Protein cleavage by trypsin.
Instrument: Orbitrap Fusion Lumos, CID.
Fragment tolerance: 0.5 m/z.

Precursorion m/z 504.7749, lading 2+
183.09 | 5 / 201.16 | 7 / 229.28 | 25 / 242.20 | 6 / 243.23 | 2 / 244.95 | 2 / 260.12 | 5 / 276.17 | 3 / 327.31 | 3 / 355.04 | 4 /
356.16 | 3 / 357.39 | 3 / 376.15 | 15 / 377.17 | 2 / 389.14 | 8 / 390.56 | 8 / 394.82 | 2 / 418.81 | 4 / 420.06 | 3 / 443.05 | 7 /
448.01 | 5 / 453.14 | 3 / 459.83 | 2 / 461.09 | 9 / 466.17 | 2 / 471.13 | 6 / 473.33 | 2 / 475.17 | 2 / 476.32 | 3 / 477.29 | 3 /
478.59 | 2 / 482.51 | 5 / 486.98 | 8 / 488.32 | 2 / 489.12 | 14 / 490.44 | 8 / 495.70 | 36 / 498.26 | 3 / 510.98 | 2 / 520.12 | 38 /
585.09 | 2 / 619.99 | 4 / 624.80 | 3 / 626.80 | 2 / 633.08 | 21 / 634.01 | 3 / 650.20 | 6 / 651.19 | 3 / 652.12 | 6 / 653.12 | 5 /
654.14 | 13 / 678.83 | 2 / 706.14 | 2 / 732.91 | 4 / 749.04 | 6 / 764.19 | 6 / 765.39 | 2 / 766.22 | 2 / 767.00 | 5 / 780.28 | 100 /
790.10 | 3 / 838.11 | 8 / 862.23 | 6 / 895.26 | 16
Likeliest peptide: LDFIMELK
Assignment confidence: very high, 99%
Runners-up: none in contention
Mods: none
Elemental formula: C47H77N9O13S
Monoisotopic mass: 1007.5362 Da
Backbone bonds with an ion: 7 of 7
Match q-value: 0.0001
Observed mass: 1007.535 Da
Assigned peaks:
260.12	y2
389.14	y3
520.12	y4
633.08	y5
780.28	y6
895.26	y7
376.15	b3
489.12	b4
862.23	b7
471.13	b4-18
461.09	a4
495.70	parent-18^2
377.17	b3 isotope
634.01	y5 isotope